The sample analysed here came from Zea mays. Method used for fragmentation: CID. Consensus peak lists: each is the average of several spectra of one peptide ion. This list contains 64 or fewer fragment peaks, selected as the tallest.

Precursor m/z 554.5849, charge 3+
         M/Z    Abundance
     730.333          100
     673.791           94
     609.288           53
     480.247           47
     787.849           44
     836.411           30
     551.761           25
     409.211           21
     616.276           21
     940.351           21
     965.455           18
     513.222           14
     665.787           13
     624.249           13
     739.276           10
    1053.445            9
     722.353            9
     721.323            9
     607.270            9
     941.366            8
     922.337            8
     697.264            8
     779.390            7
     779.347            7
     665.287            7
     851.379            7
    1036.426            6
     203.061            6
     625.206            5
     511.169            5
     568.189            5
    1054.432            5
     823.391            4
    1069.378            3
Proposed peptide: SDIDEHEGGLEAFSR
Match confidence: 99%
Mods: none | Calculated mass: 1660.7329 Da | Matched intensity: 85% | Bonds covered: 12 of 14 | Residues the ladder does not order: F13-R15
Ions assigned: y13++ 730.33 | y12++ 673.79 | y5 609.29 | y4 480.25 | y14++ 787.85 | y8 836.41 | y10++ 551.76 | y3 409.21 | y11++ 616.28 | b9 940.35 | y9 965.46 | b10 1053.45 | y13-H2O++ 721.32 | y11-H2O++ 607.27 | b9 M+1 941.37 | b9-H2O 922.34 | b6 697.26 | y7 779.39 | y12-NH3++ 665.29 | b2 203.06 | internal-DEHE 511.17 | b10 M+1 1054.43